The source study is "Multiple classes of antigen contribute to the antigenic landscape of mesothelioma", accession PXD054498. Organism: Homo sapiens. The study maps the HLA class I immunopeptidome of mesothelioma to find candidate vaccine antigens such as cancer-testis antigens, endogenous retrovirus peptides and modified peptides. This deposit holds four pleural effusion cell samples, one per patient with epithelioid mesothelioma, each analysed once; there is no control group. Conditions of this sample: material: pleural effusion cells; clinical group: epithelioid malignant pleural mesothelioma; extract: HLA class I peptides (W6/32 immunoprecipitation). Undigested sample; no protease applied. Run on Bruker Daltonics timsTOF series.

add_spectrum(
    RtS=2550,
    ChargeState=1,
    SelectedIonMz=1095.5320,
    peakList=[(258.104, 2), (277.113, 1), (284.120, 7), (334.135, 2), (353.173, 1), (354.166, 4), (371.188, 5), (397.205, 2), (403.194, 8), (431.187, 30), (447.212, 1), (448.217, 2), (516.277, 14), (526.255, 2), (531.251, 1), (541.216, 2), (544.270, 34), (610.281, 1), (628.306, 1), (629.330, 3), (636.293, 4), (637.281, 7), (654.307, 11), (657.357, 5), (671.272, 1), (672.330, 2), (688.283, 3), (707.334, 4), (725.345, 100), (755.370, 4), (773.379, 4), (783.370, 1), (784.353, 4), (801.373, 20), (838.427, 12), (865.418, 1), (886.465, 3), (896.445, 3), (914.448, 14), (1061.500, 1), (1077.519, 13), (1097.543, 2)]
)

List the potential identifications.
QEIPGEFIY
Reliability: very strong, 99%

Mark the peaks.
y6 = 725.345; internal PGEFI = 544.270; internal PGEF = 431.187; b7 = 801.373; b8 = 914.448; precursor-18 = 1077.519; y7 = 838.427; b6 = 654.307; internal PGE = 284.120; b6-17 = 637.281; b3 = 371.188; b6-18 = 636.293; b7-17 = 784.353; a7 = 773.379; y6-18 = 707.334; a8 = 886.465; b8-18 = 896.445; b2 = 258.104; internal GEF = 334.135; internal EIPG = 397.205; y5 = 628.306; internal EF = 277.113; b7-18 = 783.370; y5-18 = 610.281

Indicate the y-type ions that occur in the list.
y5, y6 and y7.

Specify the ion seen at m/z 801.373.
The identity of the m/z 801.373 peak is b7: the first 7 residues (QEIPGEF), charge 1+.

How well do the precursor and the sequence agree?
Compared with the calculated m/z (1095.5357), the error amounts to -3.4 ppm.